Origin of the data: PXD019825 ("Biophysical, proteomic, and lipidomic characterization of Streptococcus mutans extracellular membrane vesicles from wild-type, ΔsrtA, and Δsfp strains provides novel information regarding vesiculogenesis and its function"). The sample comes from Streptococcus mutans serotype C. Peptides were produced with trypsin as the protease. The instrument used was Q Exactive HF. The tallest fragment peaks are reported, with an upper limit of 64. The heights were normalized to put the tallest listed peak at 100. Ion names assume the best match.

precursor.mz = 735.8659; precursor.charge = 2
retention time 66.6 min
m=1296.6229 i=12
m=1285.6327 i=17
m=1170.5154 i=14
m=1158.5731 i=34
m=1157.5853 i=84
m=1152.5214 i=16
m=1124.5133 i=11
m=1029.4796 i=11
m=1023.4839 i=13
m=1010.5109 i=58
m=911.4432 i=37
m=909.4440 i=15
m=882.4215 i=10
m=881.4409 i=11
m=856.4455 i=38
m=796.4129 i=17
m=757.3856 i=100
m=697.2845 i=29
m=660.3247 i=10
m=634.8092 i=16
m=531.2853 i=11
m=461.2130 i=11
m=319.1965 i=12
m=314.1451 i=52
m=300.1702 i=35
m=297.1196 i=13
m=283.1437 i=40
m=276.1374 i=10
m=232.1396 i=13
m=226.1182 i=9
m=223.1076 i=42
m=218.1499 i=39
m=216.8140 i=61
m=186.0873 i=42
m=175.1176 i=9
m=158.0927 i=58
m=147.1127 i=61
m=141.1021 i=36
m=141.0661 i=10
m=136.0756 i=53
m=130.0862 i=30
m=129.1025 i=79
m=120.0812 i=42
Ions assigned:
147.11 y1
218.15 y2
319.20 y3
911.44 y8
1010.51 y9
1157.59 y10
1285.63 y11
186.09 b2
314.15 b3
461.21 b4
697.28 b6
909.44 b8
1023.48 b9
1152.52 b10
129.10 y1-H2O
130.09 y1-NH3
634.81 y11-NH3(2+)
297.12 b3-NH3
158.09 a2
120.08 immonium F
ID: NAQFVDLVNETAK and a sodium ion in place of a proton (+21.982 Da), position not fixed by the fragments
Confidence: 0.90